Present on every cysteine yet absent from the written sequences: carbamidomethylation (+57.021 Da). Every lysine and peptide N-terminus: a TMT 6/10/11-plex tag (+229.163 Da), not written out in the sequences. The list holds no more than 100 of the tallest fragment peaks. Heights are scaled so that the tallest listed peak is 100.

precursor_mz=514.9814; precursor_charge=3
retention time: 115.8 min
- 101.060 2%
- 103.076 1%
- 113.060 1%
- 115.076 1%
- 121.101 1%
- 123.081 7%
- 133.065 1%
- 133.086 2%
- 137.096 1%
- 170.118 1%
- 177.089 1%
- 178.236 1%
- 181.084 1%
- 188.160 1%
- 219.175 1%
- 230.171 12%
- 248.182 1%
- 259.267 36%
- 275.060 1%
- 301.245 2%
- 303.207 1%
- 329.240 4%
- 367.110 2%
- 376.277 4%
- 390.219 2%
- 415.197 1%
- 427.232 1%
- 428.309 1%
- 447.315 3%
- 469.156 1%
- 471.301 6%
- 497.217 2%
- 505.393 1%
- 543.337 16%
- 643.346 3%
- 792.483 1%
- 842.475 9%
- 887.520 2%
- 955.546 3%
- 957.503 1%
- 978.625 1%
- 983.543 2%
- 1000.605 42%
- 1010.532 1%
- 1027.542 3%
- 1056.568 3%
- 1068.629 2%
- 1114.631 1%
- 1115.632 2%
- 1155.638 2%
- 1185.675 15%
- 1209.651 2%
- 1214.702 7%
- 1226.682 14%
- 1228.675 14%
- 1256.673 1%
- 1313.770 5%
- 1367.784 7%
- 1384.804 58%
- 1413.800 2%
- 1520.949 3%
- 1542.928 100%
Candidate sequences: unknown

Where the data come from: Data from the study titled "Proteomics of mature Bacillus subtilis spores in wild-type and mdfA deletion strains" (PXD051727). Sample organism: Bacillus subtilis PY79. Sample conditions: strain: PY79; material: mature spores; extract: high pH reversed-phase peptide fraction; fraction: 6. The peptides come from proteins digested with trypsin. Run on Orbitrap Fusion.